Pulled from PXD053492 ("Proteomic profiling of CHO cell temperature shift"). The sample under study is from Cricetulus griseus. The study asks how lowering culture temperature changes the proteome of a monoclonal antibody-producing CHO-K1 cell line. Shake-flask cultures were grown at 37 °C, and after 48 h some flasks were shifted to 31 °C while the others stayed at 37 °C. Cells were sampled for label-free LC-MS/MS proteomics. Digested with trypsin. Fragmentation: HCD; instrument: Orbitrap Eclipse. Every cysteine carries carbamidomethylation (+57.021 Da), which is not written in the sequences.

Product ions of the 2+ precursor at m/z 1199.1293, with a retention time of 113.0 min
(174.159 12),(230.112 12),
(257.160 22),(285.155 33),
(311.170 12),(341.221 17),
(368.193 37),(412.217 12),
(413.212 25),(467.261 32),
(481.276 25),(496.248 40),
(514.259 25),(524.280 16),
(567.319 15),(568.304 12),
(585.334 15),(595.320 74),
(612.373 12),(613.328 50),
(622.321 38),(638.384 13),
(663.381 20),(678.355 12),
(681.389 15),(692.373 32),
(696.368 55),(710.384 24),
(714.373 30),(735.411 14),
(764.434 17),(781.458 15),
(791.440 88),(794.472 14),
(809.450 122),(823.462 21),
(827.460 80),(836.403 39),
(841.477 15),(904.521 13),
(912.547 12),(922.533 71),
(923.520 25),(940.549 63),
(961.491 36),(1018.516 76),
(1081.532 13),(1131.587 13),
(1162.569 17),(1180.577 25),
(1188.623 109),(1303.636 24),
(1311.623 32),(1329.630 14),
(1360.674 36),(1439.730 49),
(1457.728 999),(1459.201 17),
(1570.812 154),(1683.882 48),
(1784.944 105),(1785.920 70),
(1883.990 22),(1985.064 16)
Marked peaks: y6 (622.321), y7 +I (735.411), y9 +PE (961.491), y10 +G (1018.516), y12 +GI (1188.623), y13 +D (1303.636), y14 +G (1360.674), y15 +P (1457.728), y16 +I (1570.812), y17 +L (1683.882), y18 +T (1784.944), y19 +V (1883.990), y20 +T (1985.064), b4 (285.155), b5 +Q (413.212), b6 +T (514.259), b7 +V (613.328), b8 +T (714.373), b9 +L (827.460), b10 +I (940.549), y15-H2O (1439.730), b6-H2O (496.248), b7-H2O (595.320), b8-H2O (696.368), b9-H2O (809.450), b10-H2O (922.533), b10-NH3 (923.520), a4 (257.160), a7 (585.334), a10 (912.547), QT internal (230.112)
Proposed sequence: AGGVQTVTLIPGDGIGPEISASVMK, 99%
Modifications: none
Calculated mass: 2396.2621 Da
Error: -7.5 ppm
Explained intensity: 77%
Bonds covered: 14 of 24
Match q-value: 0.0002
Residues whose order the peaks leave open: A1-V4, G14-I15, P17-E18, S20-K25